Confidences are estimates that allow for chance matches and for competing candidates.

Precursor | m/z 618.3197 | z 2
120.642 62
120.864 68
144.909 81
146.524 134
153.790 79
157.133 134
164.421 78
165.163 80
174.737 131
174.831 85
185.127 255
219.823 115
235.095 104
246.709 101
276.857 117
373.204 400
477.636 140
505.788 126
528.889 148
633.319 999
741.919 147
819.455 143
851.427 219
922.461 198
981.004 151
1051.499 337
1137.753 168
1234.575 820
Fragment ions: 157.133: a2, 185.127: b2, 373.204: y3, 633.319: y5, 851.427: y7, 922.461: y8, 1051.499: y9
Best match: IAEAFAPYPEK
Match confidence: secure
Elemental formula: C59H86N12O17
Error: +1.2 ppm
Intensity explained: 45%
Bonds covered: 5 of 10
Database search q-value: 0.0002
Measured neutral mass: 1234.625 Da
Order not shown by the fragments: I1-A2, F5-A6, P7-Y8, P9-K11

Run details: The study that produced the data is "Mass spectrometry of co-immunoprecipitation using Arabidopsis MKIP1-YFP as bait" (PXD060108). The sample analysed here came from Arabidopsis thaliana. Recorded for this sample: strain: Col-0; extract: anti-YFP co-immunoprecipitate. Proteins were cut into peptides with trypsin. Run on Q Exactive. Processing: isotope clusters collapsed and converted to charge 1; other peaks left as measured.